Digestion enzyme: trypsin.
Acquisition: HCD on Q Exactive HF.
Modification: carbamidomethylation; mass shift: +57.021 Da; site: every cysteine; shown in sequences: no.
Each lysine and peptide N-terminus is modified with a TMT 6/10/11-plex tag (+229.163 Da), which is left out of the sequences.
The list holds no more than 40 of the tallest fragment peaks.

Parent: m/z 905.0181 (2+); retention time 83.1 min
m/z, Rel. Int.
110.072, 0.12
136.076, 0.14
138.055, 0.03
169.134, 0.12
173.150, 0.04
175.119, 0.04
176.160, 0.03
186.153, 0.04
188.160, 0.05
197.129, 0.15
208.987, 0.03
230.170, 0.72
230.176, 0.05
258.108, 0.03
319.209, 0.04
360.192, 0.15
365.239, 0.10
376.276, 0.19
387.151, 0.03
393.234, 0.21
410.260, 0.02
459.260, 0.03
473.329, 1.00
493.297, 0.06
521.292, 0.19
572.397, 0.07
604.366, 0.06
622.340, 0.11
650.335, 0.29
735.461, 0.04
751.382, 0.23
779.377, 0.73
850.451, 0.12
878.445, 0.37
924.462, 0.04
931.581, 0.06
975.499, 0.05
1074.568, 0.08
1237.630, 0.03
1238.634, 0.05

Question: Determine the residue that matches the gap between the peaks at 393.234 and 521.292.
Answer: A difference of 128.058 is observed; it matches glutamine (Q), residue mass 128.059.

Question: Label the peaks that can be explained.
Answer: imm(Y) at 136.076, VP-CO internal at 169.134, VP internal at 197.129, whole tag at 230.170, QE internal at 258.108, PVY internal at 360.192, a1 at 365.239, y1 at 376.276, QEE internal at 387.151, b1 at 393.234, VPVY internal at 459.260, y2 at 473.329, a2 at 493.297, b2 at 521.292, y3 at 572.397, a3 at 622.340, b3 at 650.335, y4 at 735.461, a4 at 751.382, b4 at 779.377, a5 at 850.451, b5 at 878.445, y6 at 931.581, b6 at 975.499, b7 at 1074.568, b8 at 1237.630, b8 isotope at 1238.634

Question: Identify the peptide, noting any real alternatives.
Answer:
1. YQEEVPVYVPK: 99%

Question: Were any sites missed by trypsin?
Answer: Missed sites: 0.

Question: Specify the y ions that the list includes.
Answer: y1, y2, y3, y4 and y6.

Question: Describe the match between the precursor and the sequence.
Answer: A theoretical m/z of 905.0136 puts the error at +5.0 ppm.

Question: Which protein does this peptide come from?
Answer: Centromere/kinetochore protein zw10 homolog (ZW10, O43264), residues 709 to 719.